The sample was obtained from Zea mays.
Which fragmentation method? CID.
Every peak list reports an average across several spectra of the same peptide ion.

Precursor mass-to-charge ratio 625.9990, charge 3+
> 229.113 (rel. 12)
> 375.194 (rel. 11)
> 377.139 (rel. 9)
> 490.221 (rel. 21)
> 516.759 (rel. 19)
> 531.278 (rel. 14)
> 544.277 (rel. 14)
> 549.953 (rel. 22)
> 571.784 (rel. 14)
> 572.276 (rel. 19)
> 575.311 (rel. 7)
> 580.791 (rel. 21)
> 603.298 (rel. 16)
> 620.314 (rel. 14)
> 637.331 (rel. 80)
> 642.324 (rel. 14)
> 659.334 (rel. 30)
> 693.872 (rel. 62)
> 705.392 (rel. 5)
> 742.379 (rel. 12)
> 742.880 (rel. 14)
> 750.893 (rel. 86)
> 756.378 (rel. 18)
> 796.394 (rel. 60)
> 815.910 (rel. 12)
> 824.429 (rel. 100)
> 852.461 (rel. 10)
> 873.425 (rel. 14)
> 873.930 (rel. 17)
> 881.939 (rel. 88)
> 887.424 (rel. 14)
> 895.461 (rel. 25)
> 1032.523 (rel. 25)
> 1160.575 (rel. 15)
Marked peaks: 531.28 (y(4)), 659.33 (y(5)), 796.39 (y(6)), 895.46 (y(7)), 1032.52 (y(8)), 516.76 (y(8)++), 1160.58 (y(9)), 580.79 (y(9)++), 637.33 (y(10)++), 693.87 (y(11)++), 750.89 (y(12)++), 824.43 (y(13)++), 549.95 (y(13)+++), 881.94 (y(14)++), 229.11 (b(2)), 490.22 (b(4)), 603.30 (b(5)), 571.78 (y(9)-H2O++), 572.28 (y(9)-NH3++), 742.38 (y(12)-NH3++), 815.91 (y(13)-NH3++), 873.43 (y(14)-NH3++), 575.31 (a(5)), 620.31 (prec-NH3+++), 375.19 (FNL internal), 377.14 (DFN internal), 742.88 (y(12)-NH3++ isotope), 873.93 (y(14)-NH3++ isotope)
Peptide matches:
#1 LDFNLLQHVHQNELR | very strong
PTMs: none; Theoretical neutral mass: 1874.9751 Da; Share of listed intensity explained: 92%; Bonds covered: 11 of 14; Taxon: Zea mays; Stretches of unproven order: N12-R15